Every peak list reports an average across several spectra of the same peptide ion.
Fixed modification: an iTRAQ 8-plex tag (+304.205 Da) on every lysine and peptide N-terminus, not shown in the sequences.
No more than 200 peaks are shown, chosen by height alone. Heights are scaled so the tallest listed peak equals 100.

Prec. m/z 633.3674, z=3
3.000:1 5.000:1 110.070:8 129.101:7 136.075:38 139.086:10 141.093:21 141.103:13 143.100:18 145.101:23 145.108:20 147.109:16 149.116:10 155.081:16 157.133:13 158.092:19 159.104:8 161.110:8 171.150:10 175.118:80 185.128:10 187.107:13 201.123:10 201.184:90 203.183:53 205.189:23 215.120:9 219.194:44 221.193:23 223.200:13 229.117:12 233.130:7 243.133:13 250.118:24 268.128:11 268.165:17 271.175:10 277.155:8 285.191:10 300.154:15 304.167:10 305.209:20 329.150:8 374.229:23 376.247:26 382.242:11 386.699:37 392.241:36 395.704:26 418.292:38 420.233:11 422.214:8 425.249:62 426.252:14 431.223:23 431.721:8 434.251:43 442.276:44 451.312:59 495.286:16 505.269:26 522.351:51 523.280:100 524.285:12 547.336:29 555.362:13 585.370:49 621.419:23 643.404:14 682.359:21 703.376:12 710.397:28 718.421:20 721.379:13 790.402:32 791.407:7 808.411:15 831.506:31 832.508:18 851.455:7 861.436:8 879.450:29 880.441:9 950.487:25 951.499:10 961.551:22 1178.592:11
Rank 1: SMPTSAALDVVAK
Confidence: 99%
Monoisotopic mass: 1897.0804 Da; Bonds covered: 10 of 12; Order taken from the database: P3-T4, L8-D9
Explained peaks:
y1	451.31
y2	522.35
y3	621.42
b1	392.24
b2	523.28
b4	721.38
b5	808.41
b6	879.45
b7	950.49
b9	1178.59
b2-H2O	505.27
b4-H2O	703.38
b5-H2O	790.40
b6-H2O	861.44
a2	495.29
a6	851.46
int ALD	300.15
cleaved tag	305.21
b2 iso1	524.29
b5-H2O iso1	791.41
b6 iso1	880.44
b7 iso1	951.50

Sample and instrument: Species sampled: Arabidopsis thaliana. Fragmentation was done with HCD.